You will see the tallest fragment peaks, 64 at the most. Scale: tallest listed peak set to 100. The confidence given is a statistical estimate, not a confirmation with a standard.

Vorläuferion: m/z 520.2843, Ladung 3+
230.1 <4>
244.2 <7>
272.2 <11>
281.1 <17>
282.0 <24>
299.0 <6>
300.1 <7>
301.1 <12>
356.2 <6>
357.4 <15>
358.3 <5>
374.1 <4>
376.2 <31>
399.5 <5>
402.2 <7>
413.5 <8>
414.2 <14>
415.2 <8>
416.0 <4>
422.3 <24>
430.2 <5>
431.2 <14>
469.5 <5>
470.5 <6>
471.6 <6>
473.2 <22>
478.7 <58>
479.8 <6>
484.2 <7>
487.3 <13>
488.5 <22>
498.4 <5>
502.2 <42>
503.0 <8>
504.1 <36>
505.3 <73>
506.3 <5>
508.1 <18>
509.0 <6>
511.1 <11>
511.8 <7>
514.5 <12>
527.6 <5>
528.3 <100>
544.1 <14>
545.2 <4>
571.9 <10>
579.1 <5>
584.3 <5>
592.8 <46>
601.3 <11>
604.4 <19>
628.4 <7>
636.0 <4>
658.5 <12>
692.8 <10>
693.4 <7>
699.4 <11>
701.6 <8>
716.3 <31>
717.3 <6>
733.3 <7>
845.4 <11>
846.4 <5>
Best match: NEK[TMT6plex]LEGDAALNR
Confidence: secure, 99%
Modifications: a TMT 6/10/11-plex tag on K3; Chemical formula: C62[13C]4H112N19[15N]O23; Monoisotopic mass: 1557.8314 Da; Matched intensity: 24%; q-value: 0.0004; Source protein: Protein SGT1 homolog (SUGT1, Q9Y2Z0); Residues: 300-311; Organism: Homo sapiens; Precursor neutral mass: 1557.831 Da; Order not fixed by the main ion series: N1-E2, G6-D7
Peak assignments:
- y3, 402.2
- y4, 473.2
- y7, 716.3
- y8, 845.4
- y10++, 658.5
- b2, 244.2
- b3, 601.3
- b3++, 301.1
- b5++, 422.3
- b7++, 508.1
- b8++, 544.1
- b10++, 636.0
- b11++, 692.8
- y8-H2O++, 414.2
- b3-NH3, 584.3
- parent-H2O+++, 514.5
- y7 isotope, 717.3
- y8 isotope, 846.4

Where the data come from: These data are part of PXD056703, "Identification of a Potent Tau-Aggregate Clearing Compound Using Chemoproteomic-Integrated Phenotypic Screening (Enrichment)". Sample: Homo sapiens. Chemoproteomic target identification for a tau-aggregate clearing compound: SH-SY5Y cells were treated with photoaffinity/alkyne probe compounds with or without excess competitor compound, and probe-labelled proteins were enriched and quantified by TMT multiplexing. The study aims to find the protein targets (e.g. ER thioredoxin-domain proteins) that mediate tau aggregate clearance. Sample conditions: strain: SH-SY5Y; material: cell lysate; extract: streptavidin enrichment of probe-labelled proteins. Proteins were digested with trypsin. Measured on Orbitrap Fusion Lumos (CID). Fragment tolerance: 0.5 m/z.